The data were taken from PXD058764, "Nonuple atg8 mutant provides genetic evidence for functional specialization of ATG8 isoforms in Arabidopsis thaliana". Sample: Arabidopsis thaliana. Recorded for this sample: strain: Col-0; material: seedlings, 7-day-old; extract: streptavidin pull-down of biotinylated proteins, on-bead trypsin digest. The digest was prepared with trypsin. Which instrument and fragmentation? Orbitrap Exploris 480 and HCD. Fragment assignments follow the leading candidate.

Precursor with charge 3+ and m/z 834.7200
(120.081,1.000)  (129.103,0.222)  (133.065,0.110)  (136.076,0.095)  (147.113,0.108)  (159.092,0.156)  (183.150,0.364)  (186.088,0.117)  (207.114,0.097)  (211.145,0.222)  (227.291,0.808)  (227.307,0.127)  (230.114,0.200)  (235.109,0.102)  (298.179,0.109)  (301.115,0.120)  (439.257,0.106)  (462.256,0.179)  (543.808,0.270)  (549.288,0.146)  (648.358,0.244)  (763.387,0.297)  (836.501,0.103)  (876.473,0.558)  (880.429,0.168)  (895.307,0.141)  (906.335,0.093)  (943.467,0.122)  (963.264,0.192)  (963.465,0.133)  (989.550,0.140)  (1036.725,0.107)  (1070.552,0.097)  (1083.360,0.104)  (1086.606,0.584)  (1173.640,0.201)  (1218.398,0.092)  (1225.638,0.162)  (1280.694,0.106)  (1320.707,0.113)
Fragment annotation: imm. F (120.081) | y1-H2O (129.103) | imm. Y (136.076) | y1 (147.113) | PI-CO internal (183.150) | b2 (186.088) | FS-CO internal (207.114) | PI internal (211.145) | FS internal (235.109) | SPI internal (298.179) | b3 (301.115) | PIID internal (439.257) | y4 (462.256) | y10²⁺ (543.808) | y5 (549.288) | y6 (648.358) | y7 (763.387) | y8 (876.473) | b8 (895.307) | y9 (989.550) | b10 (1083.360) | y10 (1086.606) | y11 (1173.640) | y12 (1320.707)
Proposed peptide: ANDSYNDDMGVFSPIIDVSSVEK
Certainty: 0.99
Molecular formula: C107H164N26O41S
Precursor mass error: +4.5 ppm
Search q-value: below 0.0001